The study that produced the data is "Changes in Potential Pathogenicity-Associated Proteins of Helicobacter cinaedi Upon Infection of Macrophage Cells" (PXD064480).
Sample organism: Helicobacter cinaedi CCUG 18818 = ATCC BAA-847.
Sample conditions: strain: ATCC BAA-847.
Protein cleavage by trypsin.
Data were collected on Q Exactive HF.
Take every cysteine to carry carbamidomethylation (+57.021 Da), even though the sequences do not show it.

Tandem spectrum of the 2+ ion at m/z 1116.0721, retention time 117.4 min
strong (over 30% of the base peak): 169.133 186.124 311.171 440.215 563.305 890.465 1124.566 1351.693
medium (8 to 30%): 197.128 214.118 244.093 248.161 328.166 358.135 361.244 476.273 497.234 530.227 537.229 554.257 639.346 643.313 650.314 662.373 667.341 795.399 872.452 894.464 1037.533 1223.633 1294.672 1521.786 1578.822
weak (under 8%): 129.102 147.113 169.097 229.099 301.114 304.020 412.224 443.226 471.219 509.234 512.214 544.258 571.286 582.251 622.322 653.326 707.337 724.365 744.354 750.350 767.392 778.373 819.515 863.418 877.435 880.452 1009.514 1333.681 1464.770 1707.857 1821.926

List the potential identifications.
NVPVNEGGIGAVSFPMVSDLTK [0.99]

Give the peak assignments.
890.465 y8 | 1351.693 y13 | 311.171 b3 | 1124.566 y10 | 186.124 a2 | 563.305 y5 | 440.215 internal PVNE | 169.133 internal VP-CO | 1223.633 y11 | 1037.533 y9 | 197.128 internal VP | 554.257 internal PVNEGG | 1578.822 y16 | 214.118 b2 | 662.373 y6 | 667.341 y13-H2O++ | 530.227 internal PMVSD | 1294.672 y12 | 248.161 y2 | 244.093 internal NE | 361.244 y3 | 358.135 internal NEGG | 476.273 y4 | 1521.786 y15 | 643.313 internal PMVSDL | 872.452 y8-H2O | 497.234 internal PVNEG | 1009.514 y20++ | 1464.770 y14 | 653.326 b6 | 229.099 internal PM | 147.113 y1 | 301.114 internal NEG | 1707.857 y17 | 880.452 b9 | 129.102 y1-H2O | 863.418 b9-NH3 | 1333.681 y13-H2O

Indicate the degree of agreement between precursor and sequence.
Calculation gives m/z 1116.0725, hence an error of -0.3 ppm.

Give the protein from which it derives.
26 kDa antigen (ahpC, A0AAI8QGK0), residues 86 to 107.